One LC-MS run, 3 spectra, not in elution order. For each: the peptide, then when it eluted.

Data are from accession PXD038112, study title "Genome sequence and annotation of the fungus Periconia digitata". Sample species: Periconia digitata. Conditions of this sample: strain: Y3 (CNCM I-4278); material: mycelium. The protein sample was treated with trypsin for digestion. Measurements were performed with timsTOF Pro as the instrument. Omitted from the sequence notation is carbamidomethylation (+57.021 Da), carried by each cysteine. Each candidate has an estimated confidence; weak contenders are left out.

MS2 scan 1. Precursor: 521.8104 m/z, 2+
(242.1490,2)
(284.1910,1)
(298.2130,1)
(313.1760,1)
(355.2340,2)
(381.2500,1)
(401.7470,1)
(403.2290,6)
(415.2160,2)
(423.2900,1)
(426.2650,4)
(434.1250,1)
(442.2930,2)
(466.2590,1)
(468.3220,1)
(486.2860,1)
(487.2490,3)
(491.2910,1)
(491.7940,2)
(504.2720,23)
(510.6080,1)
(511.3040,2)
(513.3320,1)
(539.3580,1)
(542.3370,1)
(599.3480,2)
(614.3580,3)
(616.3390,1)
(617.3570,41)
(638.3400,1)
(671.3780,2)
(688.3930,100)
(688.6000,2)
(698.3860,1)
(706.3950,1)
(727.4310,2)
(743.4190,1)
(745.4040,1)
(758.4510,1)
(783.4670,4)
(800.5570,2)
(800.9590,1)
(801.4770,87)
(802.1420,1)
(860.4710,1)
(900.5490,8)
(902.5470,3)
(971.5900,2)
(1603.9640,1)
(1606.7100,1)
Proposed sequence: AAVLALTEVR - confident, 99%
Annotation: 688.3930 y6; 801.4770 y7; 617.3570 y5; 504.2720 y4; 900.5490 y8; 403.2290 y3; 426.2650 b5; 783.4670 y7-H2O; 487.2490 y4-NH3; 415.2160 int ALTE; 242.1490 b3; 355.2340 b4; 599.3480 y5-H2O; 671.3780 y6-NH3; 971.5900 y9; 539.3580 b6; 298.2130 int LAL
tR = 27.6 min

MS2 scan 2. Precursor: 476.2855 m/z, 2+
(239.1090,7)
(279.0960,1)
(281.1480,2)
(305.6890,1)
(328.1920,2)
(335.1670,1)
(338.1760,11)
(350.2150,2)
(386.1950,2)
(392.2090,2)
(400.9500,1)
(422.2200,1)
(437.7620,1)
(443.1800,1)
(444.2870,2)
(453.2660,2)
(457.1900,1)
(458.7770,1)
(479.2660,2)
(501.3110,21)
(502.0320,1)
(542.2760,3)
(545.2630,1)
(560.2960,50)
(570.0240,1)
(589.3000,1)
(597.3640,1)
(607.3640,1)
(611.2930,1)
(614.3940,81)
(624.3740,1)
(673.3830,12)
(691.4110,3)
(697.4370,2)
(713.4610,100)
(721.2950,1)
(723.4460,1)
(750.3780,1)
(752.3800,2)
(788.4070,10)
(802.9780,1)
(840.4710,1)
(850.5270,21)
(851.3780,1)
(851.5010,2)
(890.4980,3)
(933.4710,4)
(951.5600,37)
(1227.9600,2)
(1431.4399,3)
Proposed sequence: THVIGVGIR - confident, 99%
Annotation: 713.4610 y7; 614.3940 y6; 951.5600 p; 501.3110 y5; 850.5270 y8; 338.1760 b3; 239.1090 b2; 350.2150 int HVI; 328.1920 y3-NH3; 444.2870 y4; 597.3640 y6-NH3; 607.3640 b6
tR = 12.9 min

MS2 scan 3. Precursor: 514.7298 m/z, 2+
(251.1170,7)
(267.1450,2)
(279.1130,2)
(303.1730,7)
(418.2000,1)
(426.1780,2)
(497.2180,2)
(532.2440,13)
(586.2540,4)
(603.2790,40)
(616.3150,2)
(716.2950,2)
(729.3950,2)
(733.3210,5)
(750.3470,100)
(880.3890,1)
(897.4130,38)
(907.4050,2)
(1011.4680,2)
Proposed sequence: MFFANDQR - confident, 99%
Annotation: 750.3470 y6; 603.2790 y5; 897.4130 y7; 532.2440 y4; 303.1730 y2; 251.1170 a2; 733.3210 y6-NH3; 586.2540 y5-NH3; 279.1130 b2; 426.1780 b3; 497.2180 b4; 880.3890 y7-NH3; 418.2000 y3
tR = 19.9 min